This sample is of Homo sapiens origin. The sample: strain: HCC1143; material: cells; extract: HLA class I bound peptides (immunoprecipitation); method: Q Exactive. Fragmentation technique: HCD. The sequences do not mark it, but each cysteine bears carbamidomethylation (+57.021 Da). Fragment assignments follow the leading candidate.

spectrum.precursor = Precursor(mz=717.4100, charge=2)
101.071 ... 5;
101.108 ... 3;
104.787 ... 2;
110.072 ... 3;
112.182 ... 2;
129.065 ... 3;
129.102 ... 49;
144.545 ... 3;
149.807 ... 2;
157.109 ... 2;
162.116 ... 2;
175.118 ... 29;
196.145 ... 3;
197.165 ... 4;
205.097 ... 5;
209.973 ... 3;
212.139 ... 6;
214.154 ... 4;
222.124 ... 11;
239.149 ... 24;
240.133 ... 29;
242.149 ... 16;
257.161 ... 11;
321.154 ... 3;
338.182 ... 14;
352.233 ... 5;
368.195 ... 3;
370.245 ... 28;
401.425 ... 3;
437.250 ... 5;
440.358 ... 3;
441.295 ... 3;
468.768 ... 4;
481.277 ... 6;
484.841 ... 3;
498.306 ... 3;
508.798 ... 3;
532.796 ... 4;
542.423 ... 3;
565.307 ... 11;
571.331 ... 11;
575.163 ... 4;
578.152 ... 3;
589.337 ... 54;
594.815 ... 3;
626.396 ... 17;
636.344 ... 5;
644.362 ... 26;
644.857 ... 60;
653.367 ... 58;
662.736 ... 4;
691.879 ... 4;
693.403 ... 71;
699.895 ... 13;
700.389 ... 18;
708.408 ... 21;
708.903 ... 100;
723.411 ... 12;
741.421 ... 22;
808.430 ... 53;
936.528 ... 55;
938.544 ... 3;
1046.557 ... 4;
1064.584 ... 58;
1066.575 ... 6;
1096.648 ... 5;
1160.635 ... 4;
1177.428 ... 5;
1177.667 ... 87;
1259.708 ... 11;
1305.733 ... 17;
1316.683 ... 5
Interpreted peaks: y1 +R 175.118 | y2 +Y 338.182 | y3 +V 437.250 | y4 +Q 565.307 | y5 +K 693.403 | y6 +D 808.430 | y7 +K 936.528 | y7^2 468.768 | y8 +Q 1064.584 | y8^2 532.796 | y9 +L 1177.667 | y9^2 589.337 | y10 +Q 1305.733 | y10^2 653.367 | b2 +KQ 257.161 | b3 +L 370.245 | b4 +Q 498.306 | b5 +K 626.396 | b6 +D 741.421 | b9 +KQV 1096.648 | b10 +Y 1259.708 | y1-18 157.109 | y2-17 321.154 | y9-17 1160.635 | y10-18^2 644.362 | y10-17^2 644.857 | b2-18 239.149 | b2-17 240.133 | b3-18 352.233 | b4-17 481.277 | b6-18 723.411 | a1 101.108 | parent-18^2 708.408 | parent-17^2 708.903 | int QL-28 214.154 | int QL 242.149 | imm. Q 101.071
Interpretation: KQLQKDKQVYR
Certainty: 90%
Next best: none
Elemental formula: C63H108N20O18; Mass error: -6.7 ppm; From protein: Guanine nucleotide-binding protein G(s) subunit alpha isoforms short (GNAS, P63092); Taxon: Homo sapiens